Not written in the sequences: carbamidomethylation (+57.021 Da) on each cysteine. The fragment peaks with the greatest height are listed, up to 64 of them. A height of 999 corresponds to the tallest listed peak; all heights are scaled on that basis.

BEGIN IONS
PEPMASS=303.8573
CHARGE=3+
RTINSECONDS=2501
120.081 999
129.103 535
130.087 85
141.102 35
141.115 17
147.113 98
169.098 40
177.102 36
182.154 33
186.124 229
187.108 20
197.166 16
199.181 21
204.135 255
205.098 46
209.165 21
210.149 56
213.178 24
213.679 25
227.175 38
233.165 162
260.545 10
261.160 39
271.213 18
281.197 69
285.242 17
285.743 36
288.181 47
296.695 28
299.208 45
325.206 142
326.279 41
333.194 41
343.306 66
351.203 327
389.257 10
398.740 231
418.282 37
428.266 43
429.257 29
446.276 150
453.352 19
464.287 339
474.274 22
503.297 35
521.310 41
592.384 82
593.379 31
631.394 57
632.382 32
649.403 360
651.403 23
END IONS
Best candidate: LFKGLFGK (0.99)
Theoretical neutral mass: 908.5484 Da | Mass error: +1.9 ppm | Intensity explained: 82% | Protein: ADP-ribosylation factor 1 (ARF1, P84077) | Position in protein: 8-15 | Organism: Homo sapiens | Residues the ladder does not order: none
Peak labels:
120.081: imm. F
129.103: y(1)-H2O
649.403: y(6)
464.287: y(4)
351.203: y(3)
204.135: y(2)
398.740: y(7)²⁺
186.124: b(3)-H2O²⁺
233.165: a(2)
446.276: b(4)
325.206: y(6)²⁺
147.113: y(1)
130.087: y(1)-NH3
205.098: int(FG)
299.208: int(KGL)
428.266: b(4)-H2O
333.194: y(3)-H2O
521.310: y(5)
261.160: b(2)
418.282: a(4)
177.102: int(FG-CO)
632.382: y(6)-NH3
187.108: y(2)-NH3
389.257: b(3)

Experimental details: Sample species: Homo sapiens. The spectra were recorded with HCD fragmentation.